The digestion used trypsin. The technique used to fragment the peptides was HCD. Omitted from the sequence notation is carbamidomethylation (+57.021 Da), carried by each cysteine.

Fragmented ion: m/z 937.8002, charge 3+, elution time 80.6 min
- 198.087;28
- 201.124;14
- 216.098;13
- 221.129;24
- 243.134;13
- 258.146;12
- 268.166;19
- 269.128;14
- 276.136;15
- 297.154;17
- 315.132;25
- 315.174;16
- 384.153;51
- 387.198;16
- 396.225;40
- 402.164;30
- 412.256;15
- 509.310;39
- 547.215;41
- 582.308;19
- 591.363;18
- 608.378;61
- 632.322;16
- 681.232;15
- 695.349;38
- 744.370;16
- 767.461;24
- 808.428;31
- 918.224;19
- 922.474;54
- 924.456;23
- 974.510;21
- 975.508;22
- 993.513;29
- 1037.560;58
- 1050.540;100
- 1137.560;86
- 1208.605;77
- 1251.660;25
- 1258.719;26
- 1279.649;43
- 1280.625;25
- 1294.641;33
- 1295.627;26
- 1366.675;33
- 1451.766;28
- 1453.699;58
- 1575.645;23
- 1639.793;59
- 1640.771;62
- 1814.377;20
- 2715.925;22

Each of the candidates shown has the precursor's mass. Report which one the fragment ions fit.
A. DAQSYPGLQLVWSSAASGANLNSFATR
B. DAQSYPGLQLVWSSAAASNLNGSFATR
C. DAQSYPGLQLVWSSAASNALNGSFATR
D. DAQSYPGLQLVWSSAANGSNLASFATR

It is A, DAQSYPGLQLVWSSAASGANLNSFATR. b and y ions matched: 13 for A, 8 for B, 9 for C and 8 for D.

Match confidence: 0.99
Assignments: 198.087 -> internal QS-H2O, 216.098 -> internal QS, 268.166 -> internal PGL, 315.132 -> b3, 384.153 -> b4-H2O, 396.225 -> internal PGLQ, 402.164 -> b4, 412.256 -> internal GLQL, 509.310 -> internal PGLQL, 547.215 -> b5-H2O, 608.378 -> internal PGLQLV, 695.349 -> y6, 808.428 -> y7, 922.474 -> y8, 975.508 -> y9-H2O, 993.513 -> y9, 1050.540 -> y10, 1137.560 -> y11, 1208.605 -> y12, 1279.649 -> y13, 1366.675 -> y14, 1453.699 -> y15, 1639.793 -> y16